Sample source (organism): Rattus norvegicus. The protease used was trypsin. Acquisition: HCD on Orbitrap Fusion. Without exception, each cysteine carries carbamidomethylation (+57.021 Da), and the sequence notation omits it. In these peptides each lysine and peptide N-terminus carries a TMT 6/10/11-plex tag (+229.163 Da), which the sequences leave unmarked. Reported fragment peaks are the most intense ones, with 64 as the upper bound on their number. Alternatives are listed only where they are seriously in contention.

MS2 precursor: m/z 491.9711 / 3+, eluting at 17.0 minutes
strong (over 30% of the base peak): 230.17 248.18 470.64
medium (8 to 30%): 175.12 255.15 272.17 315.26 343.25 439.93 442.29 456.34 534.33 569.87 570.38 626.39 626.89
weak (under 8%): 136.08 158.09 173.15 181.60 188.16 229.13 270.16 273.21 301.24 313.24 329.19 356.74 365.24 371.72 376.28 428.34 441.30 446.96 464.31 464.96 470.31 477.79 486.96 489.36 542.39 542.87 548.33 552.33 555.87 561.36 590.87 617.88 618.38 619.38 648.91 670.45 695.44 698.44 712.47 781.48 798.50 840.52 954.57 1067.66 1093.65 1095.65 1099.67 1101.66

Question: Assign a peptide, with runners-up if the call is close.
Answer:
1) IINQM[Oxidation]KPR (high, 99%)

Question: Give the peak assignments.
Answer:
parent-CH4SO+++: 470.64
intact tag: 230.17
b1: 343.25
y1: 175.12
b3: 570.38
y2-NH3: 255.15
b2: 456.34
y2: 272.17
a1: 315.26
a4: 670.45
b4: 698.44
y6-CH4SO: 954.57
a3: 542.39
y7-CH4SO: 1067.66
y4-CH4SO: 712.47
y1-NH3: 158.09
y5-CH4SO: 840.52
b5-CH4SO: 781.48
a2: 428.34

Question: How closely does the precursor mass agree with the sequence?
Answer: Referenced to the computed m/z of 491.9707, the error is +0.8 ppm.